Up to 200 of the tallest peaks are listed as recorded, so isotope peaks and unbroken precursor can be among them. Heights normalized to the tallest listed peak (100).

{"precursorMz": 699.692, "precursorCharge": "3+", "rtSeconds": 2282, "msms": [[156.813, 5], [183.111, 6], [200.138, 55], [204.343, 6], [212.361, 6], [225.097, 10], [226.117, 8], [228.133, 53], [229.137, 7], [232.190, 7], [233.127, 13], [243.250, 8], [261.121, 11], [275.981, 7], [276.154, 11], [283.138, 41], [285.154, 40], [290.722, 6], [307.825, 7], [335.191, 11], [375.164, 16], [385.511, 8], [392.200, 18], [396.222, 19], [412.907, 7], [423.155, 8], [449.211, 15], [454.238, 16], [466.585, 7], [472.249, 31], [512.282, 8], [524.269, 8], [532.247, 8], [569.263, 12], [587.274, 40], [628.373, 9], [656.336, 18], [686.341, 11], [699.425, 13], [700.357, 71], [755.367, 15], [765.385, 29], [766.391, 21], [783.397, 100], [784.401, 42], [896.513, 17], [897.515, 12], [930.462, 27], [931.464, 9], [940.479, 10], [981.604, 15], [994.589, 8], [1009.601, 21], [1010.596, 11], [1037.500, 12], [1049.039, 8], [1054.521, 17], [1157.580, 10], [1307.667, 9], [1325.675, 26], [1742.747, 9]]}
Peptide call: NLGINPYPANLFPVN(+0.98)HTSK (0.99)
Mods: deamidation on N15 | Molecular formula: C96H145N25O28 | Theoretical neutral mass: 2096.0691 Da | Share of listed intensity explained: 71% | Cleavages seen: 12 of 18 | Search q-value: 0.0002 | Source protein: Lysine--tRNA ligase (lysS, A5FIL3) | Position in protein: 19-37 | Protein's organism: Flavobacterium johnsoniae | Observed mass: 2096.054 Da | Order not shown by the fragments: N1-L2, I4-N5, P6-Y7, P8-A9, T17-K19
Fragment matches: a2 (200.138) | b2 (228.133) | b2 13C (229.137) | int PY-CO (233.127) | int PY (261.121) | int PAN (283.138) | b3 (285.154) | y3 (335.191) | int NPY (375.164) | y7²⁺ (392.200) | int PANL (396.222) | int PVN(+0.98)H (449.211) | y4-H2O (454.238) | y4 (472.249) | b5 (512.282) | y5-H2O (569.263) | y5 (587.274) | int PYPANL (656.336) | y6 (686.341) | b7-NH3 (755.367) | y7-H2O (765.385) | y7-H2O 13C (766.391) | y7 (783.397) | y7 13C (784.401) | y8 (930.462) | y8 13C (931.464) | b9 (940.479) | b10-NH3 (1037.500) | precursor²⁺ (1049.039) | b10 (1054.521) | y10 (1157.580) | y12-H2O (1307.667) | y12 (1325.675)

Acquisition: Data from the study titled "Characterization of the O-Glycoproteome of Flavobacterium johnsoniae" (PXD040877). Organism(s): Flavobacterium johnsoniae UW101. enzyme=trypsin. The instrument used was Orbitrap Fusion Lumos.